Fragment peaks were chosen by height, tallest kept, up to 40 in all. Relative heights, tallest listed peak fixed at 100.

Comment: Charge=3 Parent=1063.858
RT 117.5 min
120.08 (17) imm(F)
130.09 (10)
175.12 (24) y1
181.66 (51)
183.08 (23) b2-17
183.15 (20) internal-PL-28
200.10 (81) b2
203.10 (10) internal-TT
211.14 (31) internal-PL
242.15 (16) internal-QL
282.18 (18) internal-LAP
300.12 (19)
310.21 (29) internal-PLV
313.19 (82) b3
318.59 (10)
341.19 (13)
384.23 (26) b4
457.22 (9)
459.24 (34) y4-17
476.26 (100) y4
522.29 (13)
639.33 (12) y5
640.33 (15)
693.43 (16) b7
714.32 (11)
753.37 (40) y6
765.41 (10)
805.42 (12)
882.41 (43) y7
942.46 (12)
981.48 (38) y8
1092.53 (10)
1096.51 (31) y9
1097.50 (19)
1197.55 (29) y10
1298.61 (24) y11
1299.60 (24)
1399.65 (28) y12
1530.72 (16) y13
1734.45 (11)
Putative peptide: AQLAPLVFEGTSFGGALMTTTDVENYPGFR
Match probability: 99%
PTMs: none
Calculated mass: 3188.5489 Da
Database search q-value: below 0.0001
Organism: Mycobacterium tuberculosis

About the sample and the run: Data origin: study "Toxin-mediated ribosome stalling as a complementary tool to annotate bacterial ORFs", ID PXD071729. organism=Mycobacterium tuberculosis H37Rv. The peptides come from proteins digested with trypsin. The peptides were measured on Orbitrap Eclipse.